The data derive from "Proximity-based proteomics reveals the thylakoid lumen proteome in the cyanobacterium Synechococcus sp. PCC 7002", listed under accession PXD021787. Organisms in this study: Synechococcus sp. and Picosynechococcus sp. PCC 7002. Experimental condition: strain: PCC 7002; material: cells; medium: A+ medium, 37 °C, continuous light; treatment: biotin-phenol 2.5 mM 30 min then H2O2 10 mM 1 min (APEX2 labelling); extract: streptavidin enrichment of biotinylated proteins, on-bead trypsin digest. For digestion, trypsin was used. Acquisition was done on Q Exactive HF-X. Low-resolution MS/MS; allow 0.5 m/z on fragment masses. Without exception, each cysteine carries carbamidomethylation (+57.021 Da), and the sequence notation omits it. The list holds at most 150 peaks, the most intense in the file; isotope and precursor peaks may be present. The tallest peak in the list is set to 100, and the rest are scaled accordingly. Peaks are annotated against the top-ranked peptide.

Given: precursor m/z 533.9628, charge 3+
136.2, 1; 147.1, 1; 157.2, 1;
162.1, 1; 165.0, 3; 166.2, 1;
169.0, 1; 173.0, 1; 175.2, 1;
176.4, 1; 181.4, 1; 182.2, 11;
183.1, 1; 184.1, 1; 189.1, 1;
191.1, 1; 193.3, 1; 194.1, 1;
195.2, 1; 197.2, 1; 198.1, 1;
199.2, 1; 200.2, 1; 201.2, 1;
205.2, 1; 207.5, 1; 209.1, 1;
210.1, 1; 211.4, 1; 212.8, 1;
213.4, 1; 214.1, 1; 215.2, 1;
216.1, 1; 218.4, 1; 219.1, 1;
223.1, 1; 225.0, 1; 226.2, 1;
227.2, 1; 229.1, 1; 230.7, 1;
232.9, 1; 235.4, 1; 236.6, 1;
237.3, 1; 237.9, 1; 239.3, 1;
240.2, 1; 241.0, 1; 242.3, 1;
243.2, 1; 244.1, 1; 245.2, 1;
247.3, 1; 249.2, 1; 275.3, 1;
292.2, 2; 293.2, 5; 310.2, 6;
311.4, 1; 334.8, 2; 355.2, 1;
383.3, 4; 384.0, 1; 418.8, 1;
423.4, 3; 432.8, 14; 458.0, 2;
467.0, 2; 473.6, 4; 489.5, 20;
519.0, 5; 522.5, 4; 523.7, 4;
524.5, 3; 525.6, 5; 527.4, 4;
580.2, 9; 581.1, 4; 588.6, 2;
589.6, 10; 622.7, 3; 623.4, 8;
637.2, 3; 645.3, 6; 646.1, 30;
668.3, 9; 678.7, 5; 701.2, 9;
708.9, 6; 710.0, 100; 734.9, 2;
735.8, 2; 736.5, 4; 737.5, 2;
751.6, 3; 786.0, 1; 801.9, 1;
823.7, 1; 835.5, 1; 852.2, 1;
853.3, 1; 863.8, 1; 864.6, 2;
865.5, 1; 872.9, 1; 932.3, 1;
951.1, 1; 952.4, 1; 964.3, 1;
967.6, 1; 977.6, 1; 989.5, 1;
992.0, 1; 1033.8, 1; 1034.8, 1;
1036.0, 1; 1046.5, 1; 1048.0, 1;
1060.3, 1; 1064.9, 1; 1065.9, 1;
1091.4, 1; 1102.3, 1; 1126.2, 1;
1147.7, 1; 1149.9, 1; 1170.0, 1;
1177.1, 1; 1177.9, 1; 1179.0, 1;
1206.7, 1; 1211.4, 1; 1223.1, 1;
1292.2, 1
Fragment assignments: y1 at 182.2; y2 at 310.2; y3 at 423.4; y5 at 623.4; y6 at 736.5; b6 at 668.3; b6++ at 334.8; b7++ at 383.3; b8 at 864.6; b8++ at 432.8; b9++ at 489.5; b11++ at 589.6; b12++ at 646.1; b13++ at 710.0; y2-H2O at 292.2; y2-NH3 at 293.2; b13-H2O++ at 701.2; b11-H2O++ or b5-NH3 at 580.2; y6 M+1 at 737.5; b8 M+1 at 865.5
Sequence: DRLPDAPVLSLIQY
Assignment confidence: 0.99
Molecular formula: C73H118N18O22
Precursor error: -0.1 ppm
Share of listed intensity explained: 71%
Backbone bonds with an ion: 7 of 13
Observed mass: 1598.867 Da
Order not shown by the fragments: D1-A6, S10-L11